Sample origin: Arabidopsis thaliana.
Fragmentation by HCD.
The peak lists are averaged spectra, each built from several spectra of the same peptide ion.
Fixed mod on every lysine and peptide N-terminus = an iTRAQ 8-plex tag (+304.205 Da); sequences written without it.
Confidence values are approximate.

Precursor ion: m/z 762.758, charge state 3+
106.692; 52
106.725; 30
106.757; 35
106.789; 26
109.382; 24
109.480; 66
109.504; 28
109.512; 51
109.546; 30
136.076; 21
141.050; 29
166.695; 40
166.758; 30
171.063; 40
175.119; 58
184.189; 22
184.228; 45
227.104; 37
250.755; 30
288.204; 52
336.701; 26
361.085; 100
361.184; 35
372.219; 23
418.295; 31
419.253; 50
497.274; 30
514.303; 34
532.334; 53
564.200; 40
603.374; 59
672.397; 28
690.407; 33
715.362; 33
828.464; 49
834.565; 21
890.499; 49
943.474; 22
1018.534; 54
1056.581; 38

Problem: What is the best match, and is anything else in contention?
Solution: NLASAEQLVLDLSNPELR (99%)

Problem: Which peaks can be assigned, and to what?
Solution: y1 = 175.119; internal PE = 227.104; y2 = 288.204; b1 = 419.253; y4-NH3 = 497.274; y4 = 514.303; b2 = 532.334; b3 = 603.374; b4-H2O = 672.397; b4 = 690.407; y6 = 715.362; y7 = 828.464; b6 = 890.499; y8 = 943.474; b7 = 1018.534; y9 = 1056.581

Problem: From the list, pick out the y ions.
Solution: y1, y2, y4, y6, y7, y8 and y9.

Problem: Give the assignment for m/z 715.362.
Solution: Peak at m/z 715.362, assigned y6: the last 6 residues (SNPELR), charge 1+.

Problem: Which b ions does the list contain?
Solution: b1, b2, b3, b4, b6 and b7.